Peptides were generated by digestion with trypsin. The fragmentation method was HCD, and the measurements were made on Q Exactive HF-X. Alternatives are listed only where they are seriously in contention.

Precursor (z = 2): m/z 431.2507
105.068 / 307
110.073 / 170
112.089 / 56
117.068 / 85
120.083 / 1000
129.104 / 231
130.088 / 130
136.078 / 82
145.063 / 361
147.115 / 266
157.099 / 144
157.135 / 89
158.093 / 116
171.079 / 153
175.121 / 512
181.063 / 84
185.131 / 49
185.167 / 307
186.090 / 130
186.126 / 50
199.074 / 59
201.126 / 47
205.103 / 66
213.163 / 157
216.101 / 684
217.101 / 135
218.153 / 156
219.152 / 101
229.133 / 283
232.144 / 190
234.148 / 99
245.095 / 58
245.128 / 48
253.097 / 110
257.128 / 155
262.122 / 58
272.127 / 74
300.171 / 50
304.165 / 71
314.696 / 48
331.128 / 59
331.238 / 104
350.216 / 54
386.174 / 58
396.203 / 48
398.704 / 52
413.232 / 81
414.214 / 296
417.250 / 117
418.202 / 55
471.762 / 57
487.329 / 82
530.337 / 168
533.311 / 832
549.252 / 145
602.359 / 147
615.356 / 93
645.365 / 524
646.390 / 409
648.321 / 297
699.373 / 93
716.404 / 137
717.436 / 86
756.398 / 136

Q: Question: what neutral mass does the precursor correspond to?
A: 860.487 Da, the result of (m/z minus 1.00728) times 2.

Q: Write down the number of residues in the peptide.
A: 9 residues in total.

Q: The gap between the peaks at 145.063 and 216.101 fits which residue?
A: The gap is 71.038, which matches alanine (A), residue mass 71.037.

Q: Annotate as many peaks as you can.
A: 175.12 = y(1) +R, 533.31 = y(5), 717.44 = y(7) +AL, 145.06 = b(2) +SG, 216.10 = b(3) +A, 158.09 = y(1)-17, 245.13 = y(2)-17, 314.70 = y(6)-18^2+, 350.22 = y(7)-18^2+, 117.07 = a(2), 112.09 = immonium R-17

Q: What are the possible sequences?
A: SGALTGLSR - probable
Further peaks fit a co-eluting peptide: FNDGVIAK/2 at m/z 432.24, with 147.12 = y(1), 218.15 = y(2), 262.12 = b(2), 331.24 = y(3), 487.33 = y(5), 602.36 = y(6), 716.40 = y(7)